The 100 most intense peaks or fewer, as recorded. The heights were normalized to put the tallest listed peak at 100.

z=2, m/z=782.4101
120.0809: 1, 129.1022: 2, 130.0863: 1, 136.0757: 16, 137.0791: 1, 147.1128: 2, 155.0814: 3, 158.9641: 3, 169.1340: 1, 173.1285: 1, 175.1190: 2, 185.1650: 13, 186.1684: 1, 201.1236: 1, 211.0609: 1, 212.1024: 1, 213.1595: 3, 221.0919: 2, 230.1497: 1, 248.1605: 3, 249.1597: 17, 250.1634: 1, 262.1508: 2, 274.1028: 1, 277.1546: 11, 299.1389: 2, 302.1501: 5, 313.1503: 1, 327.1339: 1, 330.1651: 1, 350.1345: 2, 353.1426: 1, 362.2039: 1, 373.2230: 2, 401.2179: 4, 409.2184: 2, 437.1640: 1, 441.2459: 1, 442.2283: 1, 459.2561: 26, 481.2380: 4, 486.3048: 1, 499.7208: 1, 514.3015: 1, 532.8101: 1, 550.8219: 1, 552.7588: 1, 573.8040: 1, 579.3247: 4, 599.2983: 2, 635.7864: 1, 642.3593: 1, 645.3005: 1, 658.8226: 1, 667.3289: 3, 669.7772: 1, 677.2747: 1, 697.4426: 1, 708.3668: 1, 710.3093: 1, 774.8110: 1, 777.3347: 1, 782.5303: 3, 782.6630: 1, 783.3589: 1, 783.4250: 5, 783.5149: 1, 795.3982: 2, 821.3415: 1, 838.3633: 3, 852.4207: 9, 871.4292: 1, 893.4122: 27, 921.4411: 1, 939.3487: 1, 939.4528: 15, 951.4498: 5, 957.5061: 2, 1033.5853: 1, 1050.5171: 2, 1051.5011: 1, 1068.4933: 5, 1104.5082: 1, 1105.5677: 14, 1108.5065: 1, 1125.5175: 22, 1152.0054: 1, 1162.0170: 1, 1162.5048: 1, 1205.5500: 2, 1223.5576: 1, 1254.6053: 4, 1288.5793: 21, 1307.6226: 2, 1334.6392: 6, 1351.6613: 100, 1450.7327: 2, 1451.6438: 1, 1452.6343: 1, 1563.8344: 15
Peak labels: 147.1128 y(1) +K | 248.1605 y(2) +T | 362.2039 y(3) +N | 459.2561 y(4) +P | 710.3093 y(7) +GGD(na) | 838.3633 y(8) +Q | 951.4498 y(9) +I | 1050.5171 y(10) +V | 599.2983 y(11)^2 +F | 1254.6053 y(12) +G | 1351.6613 y(13) +P | 1450.7327 y(14) +V | 213.1595 b(2) +LV | 514.3015 b(5) +PGF | 1105.5677 b(11) | 129.1022 y(1)-18 | 130.0863 y(1)-17 | 230.1497 y(2)-18 | 441.2459 y(4)-18 | 442.2283 y(4)-17 | 821.3415 y(8)-17 | 1334.6392 y(13)-17 | 667.3289 y(13)-18^2 | 185.1650 a(2) | 486.3048 a(5) | 155.0814 int PG | 212.1024 int PN | 302.1501 int PGF | 313.1503 int PNT | 401.2179 int VPGF | 642.3593 int PGFVIQ | 120.0809 Imm-F | 186.1684 a(2) isotope
First choice: LVPGFVIQGGDPNTK with a sodium ion in place of a proton (+21.982 Da) (unlocalised)
Match confidence: 90%
Protein: dolichyl-phosphooligosaccharide-protein glycotransferase (NVIE_025270, A0A060HUN4) | Location: 793-807 | Taxon: Nitrososphaera viennensis | Precursor neutral mass: 1562.806 Da

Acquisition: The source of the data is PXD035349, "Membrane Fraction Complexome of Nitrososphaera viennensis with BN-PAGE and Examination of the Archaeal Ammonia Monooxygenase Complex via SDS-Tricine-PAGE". The analysed material came from Nitrososphaera viennensis EN76. Experimental condition: strain: EN76; material: membrane fraction; medium: freshwater medium with ammonium chloride and pyruvate; setting: continuous bioreactor culture; extract: n-dodecyl-beta-D-maltoside solubilised membrane proteins, gel bands. The protease used was trypsin. Spectrometer: Q Exactive HF. The software merged each recognised isotope cluster into one peak at charge 1.